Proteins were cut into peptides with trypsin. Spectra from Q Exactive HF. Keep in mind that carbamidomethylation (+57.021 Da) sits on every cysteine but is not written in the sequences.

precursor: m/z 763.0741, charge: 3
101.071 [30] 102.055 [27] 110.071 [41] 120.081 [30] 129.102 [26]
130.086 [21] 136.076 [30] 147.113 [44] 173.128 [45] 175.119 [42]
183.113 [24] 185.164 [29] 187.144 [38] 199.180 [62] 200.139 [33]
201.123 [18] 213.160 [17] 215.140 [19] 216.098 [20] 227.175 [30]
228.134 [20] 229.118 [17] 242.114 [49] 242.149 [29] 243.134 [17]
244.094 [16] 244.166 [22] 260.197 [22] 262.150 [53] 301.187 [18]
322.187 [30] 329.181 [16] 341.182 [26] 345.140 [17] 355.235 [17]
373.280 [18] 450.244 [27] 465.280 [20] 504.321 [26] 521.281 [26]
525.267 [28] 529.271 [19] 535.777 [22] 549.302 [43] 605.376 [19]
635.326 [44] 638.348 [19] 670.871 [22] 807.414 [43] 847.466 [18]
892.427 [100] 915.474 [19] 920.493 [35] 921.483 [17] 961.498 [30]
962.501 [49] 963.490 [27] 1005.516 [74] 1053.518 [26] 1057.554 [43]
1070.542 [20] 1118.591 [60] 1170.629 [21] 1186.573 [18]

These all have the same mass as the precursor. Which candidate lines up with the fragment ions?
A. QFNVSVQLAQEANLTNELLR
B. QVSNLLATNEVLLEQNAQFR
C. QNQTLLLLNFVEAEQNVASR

Answer B: QVSNLLATNEVLLEQNAQFR. Count the b and y ions that match: 1 for A, 10 for B and 2 for C.

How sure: confident
Labelled peaks:
ion	m/z
a1+	101.071
imm. E	102.055
imm. F	120.081
y1+	175.119
a2+	200.139
b2+	228.134
y2+	322.187
internal-TNE	345.140
y3+	450.244
y4+	521.281
b5-NH3+	525.267
y5+	635.326
b6-NH3+	638.348
y7+	892.427
y16-NH3++	921.483
y8+	1005.516
b10-NH3+	1053.518
b10+	1070.542
y9+	1118.591